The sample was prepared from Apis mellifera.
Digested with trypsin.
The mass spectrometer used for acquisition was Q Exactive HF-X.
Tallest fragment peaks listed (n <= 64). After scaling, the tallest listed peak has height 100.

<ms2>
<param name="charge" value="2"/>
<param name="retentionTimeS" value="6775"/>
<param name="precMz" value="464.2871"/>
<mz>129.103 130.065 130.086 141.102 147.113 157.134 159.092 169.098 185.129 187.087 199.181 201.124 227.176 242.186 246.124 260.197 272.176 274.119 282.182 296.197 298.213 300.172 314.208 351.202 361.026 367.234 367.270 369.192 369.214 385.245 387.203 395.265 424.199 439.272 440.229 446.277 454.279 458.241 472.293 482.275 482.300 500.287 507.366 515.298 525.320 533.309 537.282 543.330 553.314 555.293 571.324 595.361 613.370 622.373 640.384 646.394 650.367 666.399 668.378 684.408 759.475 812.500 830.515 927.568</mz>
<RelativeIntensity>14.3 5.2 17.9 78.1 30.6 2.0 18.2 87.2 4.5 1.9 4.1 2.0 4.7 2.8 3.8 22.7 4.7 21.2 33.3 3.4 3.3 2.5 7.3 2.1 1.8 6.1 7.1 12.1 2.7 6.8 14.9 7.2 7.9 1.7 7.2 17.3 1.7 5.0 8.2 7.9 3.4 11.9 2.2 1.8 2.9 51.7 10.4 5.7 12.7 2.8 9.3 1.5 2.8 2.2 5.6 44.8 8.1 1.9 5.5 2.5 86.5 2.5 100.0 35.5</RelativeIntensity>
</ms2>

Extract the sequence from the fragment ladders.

Charge 2+ and m/z 464.2871 put the neutral mass of the precursor at 926.560 Da.

y series, C-terminal residue first, counted from water plus a proton (19.018):
y1 147.113: +128.095 = K
y2 260.197: +113.084 = L/I
y3 446.277: +186.080 = W
y4 533.309: +87.032 = S
y5 646.394: +113.085 = L/I
y6 759.475: +113.081 = L/I
y7 830.515: +71.040 = A
Intact peptide (MH+) less the final y ion: 97.05 = P

b series, read from the N-terminus, beginning at a proton (1.007):
b2 169.098: +168.091 = possibly A + P
b3 282.182: +113.084 = L/I
b4 395.265: +113.083 = L/I
b5 482.300: +87.035 = S
b6 668.378: +186.078 = W
Remainder from the last b ion to MH+ minus water: 241.18 = possibly K + L/I

The matched sequence, PALISWIK, has a theoretical mass of 926.559 Da. The mass differences alone cannot distinguish L from I.

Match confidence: 0.99
Labelled peaks:
830.515,y7+
169.098,b2+
759.475,y6+
141.102,a2+
533.309,y4+
646.394,y5+
927.568,p+
282.182,b3+
147.113,y1+
260.197,y2+
274.119,internal SW
159.092,immonium W
130.086,y1-NH3+
446.277,y3+
387.203,internal ISW
129.103,y1-H2O+
369.192,internal ISW-H2O
500.287,internal LISW
650.367,b6-H2O+
314.208,internal LIS
395.265,b4+
367.270,a4+
385.245,internal ALIS
640.384,a6+
668.378,b6+
272.176,internal WI-CO
227.176,internal LI
185.129,internal AL
199.181,internal LI-CO
246.124,internal SW-CO
296.197,internal LIS-H2O
482.300,b5+
298.213,internal ALI
242.186,y2-H2O+
812.500,y7-H2O+
300.172,internal WI
157.134,internal AL-CO
201.124,internal IS
515.298,y4-H2O+